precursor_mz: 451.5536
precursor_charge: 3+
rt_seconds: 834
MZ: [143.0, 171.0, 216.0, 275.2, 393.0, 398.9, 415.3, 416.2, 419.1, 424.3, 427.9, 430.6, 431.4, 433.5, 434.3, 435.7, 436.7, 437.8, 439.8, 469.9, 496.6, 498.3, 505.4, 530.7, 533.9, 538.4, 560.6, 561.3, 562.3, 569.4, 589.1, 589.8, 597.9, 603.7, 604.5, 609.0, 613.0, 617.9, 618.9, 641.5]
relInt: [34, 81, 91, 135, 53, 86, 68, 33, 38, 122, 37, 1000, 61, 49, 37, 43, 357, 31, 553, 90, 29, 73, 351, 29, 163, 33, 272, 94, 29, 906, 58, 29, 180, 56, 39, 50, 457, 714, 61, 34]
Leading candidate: [Carbamidomethyl]-ASQATGM[Oxidation]ATADKK
Certainty: 65%
Measured neutral mass: 1351.639 Da
Matched peaks: b2 216.0; y2 275.2; b4 415.3; y9++ 469.9; y10++ 505.4; y11-H2O++ or y11-NH3++ 560.6; y11++ 569.4; y12++ 613.0

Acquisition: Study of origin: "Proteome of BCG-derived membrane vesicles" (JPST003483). The analysed material came from Mycobacterium tuberculosis variant bovis BCG. Conditions of this sample: strain: BCG; material: membrane vesicles; extract: SDS-PAGE in-gel tryptic digest. Digestion was done with trypsin. The experiment used LTQ Orbitrap Velos Pro as its mass spectrometer. Fragments were measured at unit resolution, so match them within 0.5 m/z.